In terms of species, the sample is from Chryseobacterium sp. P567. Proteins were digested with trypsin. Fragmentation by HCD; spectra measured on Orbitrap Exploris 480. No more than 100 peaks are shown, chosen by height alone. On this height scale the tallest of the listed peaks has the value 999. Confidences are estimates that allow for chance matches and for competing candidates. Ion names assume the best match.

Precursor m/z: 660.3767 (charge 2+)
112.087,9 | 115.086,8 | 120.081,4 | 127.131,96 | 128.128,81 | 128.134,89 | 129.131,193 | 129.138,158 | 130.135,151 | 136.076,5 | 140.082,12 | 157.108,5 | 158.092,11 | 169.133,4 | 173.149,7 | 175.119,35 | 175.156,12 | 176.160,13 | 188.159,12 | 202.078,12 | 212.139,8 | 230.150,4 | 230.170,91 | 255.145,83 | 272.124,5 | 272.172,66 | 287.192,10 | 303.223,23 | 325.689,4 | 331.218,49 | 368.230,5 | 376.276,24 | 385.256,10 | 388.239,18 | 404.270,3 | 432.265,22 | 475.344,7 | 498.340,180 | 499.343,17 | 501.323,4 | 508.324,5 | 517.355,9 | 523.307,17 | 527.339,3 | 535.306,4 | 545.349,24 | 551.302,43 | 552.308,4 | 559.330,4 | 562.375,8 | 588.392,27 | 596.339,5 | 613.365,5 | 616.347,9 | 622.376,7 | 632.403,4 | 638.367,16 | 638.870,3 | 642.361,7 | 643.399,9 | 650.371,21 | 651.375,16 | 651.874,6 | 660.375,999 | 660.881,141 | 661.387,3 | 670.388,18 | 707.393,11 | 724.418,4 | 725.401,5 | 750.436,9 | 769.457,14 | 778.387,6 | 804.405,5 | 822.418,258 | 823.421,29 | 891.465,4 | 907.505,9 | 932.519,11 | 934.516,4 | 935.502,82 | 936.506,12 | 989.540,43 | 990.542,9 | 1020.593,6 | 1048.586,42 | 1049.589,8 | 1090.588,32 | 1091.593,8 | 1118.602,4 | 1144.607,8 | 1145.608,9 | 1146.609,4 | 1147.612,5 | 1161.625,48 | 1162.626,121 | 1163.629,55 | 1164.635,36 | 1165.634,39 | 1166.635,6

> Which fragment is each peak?
y1 +R (175.119), y2 +P (272.172), y3 +I (385.256), y4 +I (498.340), y5 +D (613.365), y6 +G (670.388), y7 +V (769.457), y8 +Y (932.519), y9 +G (989.540), b1 +(tmt)-T (331.218), b2 +G (388.239), b3 +Y (551.302), b4 +V (650.371), b5 +G (707.393), b6 +D (822.418), b7 +I (935.502), b8 +I (1048.586), y1-H2O (157.108), y1-NH3 (158.092), y2-NH3 (255.145), y3-NH3 (368.230), y5-NH3 (596.339), b6-H2O (804.405), a1 (303.223), a3 (523.307), a4 (622.376), a7 (907.505), a8 (1020.593), precursor^2 (660.375), int. VGD (272.124), Imm-R-NH3 (112.087), Imm-Y (136.076), intact tag (230.170), reporter ion (127.131), reporter ion (128.128), reporter ion (128.134), reporter ion (129.131), reporter ion (129.138), reporter ion (130.135), y4+i (499.343), b3+i (552.308), b4+i (651.375), precursor^2+i (660.881), precursor^2+2i (661.387), b6+i (823.421), b7+i (936.506), y9+i (990.542), b8+i (1049.589)

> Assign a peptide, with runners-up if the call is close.
(tmt)-TGYVGDIIPR
Estimated probability: 0.99

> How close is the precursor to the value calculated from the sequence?
Theoretical m/z 660.3797; mass error -4.5 ppm.

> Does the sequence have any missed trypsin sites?
Count: 0.

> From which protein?
Alpha-glucosidase (AOB46_05585, A0A0N0IXJ7, Chryseobacterium indologenes), residues 459 to 468; number of other genes with the same peptide: 2.